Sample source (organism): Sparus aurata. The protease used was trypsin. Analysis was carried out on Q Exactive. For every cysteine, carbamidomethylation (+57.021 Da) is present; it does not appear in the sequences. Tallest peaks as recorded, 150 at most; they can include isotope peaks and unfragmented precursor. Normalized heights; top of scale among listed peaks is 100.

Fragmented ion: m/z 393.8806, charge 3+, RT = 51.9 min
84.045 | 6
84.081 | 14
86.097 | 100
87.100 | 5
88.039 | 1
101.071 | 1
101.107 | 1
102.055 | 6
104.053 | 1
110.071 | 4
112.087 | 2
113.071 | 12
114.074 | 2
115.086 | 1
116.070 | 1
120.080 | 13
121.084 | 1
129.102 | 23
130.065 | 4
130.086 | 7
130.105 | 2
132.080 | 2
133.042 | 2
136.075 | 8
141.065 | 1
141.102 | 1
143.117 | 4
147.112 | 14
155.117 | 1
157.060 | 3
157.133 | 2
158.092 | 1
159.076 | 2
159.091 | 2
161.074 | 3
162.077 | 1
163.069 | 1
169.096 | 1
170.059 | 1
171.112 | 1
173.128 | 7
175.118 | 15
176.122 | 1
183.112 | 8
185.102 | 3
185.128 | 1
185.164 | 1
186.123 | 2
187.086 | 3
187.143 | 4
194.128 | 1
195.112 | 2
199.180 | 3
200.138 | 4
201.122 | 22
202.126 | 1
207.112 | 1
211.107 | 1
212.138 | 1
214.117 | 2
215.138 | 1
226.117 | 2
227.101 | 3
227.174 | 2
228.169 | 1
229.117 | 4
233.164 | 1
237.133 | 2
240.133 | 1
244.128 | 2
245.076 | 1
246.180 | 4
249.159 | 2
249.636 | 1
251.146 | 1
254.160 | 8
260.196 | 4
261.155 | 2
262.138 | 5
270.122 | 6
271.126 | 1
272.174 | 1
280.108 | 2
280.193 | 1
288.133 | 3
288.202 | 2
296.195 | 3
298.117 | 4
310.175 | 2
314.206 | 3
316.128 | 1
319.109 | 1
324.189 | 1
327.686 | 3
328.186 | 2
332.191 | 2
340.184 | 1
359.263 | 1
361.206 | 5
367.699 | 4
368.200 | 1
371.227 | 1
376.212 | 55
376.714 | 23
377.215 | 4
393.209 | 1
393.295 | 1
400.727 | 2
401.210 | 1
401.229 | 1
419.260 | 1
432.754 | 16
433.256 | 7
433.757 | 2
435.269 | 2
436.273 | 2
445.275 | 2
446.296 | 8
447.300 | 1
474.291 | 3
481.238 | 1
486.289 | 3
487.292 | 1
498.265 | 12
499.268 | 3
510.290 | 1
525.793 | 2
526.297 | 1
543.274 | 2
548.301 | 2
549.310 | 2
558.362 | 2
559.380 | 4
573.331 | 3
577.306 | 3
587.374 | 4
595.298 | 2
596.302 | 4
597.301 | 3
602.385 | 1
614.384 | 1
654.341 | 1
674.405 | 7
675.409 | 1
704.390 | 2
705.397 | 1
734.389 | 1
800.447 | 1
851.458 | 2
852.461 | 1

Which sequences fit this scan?
EWIPRPPER, probability 0.99

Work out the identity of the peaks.
y1 = 175.12 | y3 = 401.21 | y4 = 498.27 | y4^2+ = 249.64 | y5^2+ = 327.69 | y6^2+ = 376.21 | y6^3+ = 251.15 | y7^2+ = 432.75 | y8^2+ = 525.79 | b2 = 316.13 | y1-NH3 = 158.09 | y4-NH3 = 481.24 | y6-NH3 = 734.39 | y6-NH3^2+ = 367.70 | b2-H2O = 298.12 | a1 = 102.06 | a2 = 288.13 | int(PP) = 195.11 | int(PE) = 227.10 | int(PR) = 254.16 | int(PRPPE) = 577.31 | immonium E-H2O = 84.05 | immonium L/I = 86.10 | immonium R-NH3 = 112.09 | immonium W = 159.09 | immonium L/I 13C = 87.10 | y1 13C = 176.12 | y5^2+ 13C = 328.19 | y6-NH3^2+ 13C = 368.20 | y6^2+ 13C = 376.71 | y6^2+ 13C2 = 377.22 | y7^2+ 13C = 433.26 | y7^2+ 13C2 = 433.76 | y4 13C = 499.27 | y8^2+ 13C = 526.30